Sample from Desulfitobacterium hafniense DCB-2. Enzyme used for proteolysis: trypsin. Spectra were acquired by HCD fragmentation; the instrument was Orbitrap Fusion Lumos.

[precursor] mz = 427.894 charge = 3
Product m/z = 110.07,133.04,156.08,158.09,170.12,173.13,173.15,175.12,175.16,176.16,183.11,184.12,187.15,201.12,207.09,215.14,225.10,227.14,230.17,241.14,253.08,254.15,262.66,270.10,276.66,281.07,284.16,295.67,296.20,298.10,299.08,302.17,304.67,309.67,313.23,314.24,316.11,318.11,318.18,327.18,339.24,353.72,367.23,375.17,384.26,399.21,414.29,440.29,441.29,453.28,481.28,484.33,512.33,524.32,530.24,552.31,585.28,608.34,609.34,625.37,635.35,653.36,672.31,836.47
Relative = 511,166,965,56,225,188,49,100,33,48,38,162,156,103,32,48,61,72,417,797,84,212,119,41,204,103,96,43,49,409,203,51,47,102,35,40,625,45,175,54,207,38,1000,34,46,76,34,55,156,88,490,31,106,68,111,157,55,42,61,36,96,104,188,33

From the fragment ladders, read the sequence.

The precursor at m/z 427.894 with charge 3+ has a neutral mass of 1280.660 Da.

y ions in order from the C-terminus, measured from water plus a proton (19.018):
y1 156.08: +137.06 = H
y2 316.11: +160.03 = C(+57.02)
y4 530.24: +214.13 = a gap, perhaps L/I + T
Step from the final y ion to the whole peptide (MH+): 751.43 = a gap, not read here

The b ions, taken from the N-terminus, build up from a proton (1.007):
b1 367.23: +366.22 = H with the terminal +229.16
b2 481.28: +114.05 = N
b3 552.31: +71.03 = A
b4 653.36: +101.05 = T

Given the precursor mass, the b ion at 653.36 and the y ion at 530.24 break bonds that are 99.07 apart: V

That gives [TMT6plex]-HNATV[214.13]C[Carbamidomethyl]H; these steps do not settle the rest.

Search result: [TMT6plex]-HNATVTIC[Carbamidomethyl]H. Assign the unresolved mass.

214.13: TI, 214.132 by calculation
Whole peptide: calculated 1280.650 Da, measured 1280.660.

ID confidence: 0.99
Annotation:
367.23 → b1
156.08 → y1
241.14 → b2++
316.11 → y2
110.07 → imm H
481.28 → b2
230.17 → cleaved tag
298.10 → y2-H2O
339.24 → a1
276.66 → b3++
173.13 → internal TV-CO
318.18 → b4-H2O++
133.04 → imm C(cam)
184.12 → b1++
552.31 → b3
187.15 → internal TI-CO
530.24 → y4
653.36 → b4
201.12 → internal TV
284.16 → internal TVT-H2O
635.35 → b4-H2O
453.28 → a2
524.32 → a3
327.18 → b4++
302.17 → internal TVT
215.14 → internal TI
183.11 → internal TV-H2O
625.37 → a4
375.17 → internal TIC[Carbamidomethyl]